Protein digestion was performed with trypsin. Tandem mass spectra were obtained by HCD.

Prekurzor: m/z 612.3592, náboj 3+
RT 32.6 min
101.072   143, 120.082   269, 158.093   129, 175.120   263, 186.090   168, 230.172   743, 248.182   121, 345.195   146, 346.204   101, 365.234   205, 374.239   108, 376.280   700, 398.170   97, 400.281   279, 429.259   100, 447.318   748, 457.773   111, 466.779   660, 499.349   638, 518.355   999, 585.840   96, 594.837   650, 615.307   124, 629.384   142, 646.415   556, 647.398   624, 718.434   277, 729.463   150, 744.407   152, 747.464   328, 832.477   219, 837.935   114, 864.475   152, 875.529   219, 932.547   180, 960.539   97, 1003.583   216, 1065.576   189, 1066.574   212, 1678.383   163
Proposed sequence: [+229.1629]-VAVFTQGANAEAAK[+229.1629] (0.99)
Chemical formula: C76[13C]8H137N19[15N]2O24
Bond coverage: 12 of 13
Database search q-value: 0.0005
Explained peaks:
101.072 immonium Q
120.082 immonium F
158.093 QG-CO internal
186.090 QG internal
230.172 cleaved tag
376.280 y1
400.281 b2
447.318 y2
499.349 b3
518.355 y3
629.384 y4-H2O
646.415 b4
647.398 y4
718.434 y5
729.463 b5-H2O
747.464 b5
832.477 y6
875.529 b6
932.547 b7
960.539 y8
1003.583 b8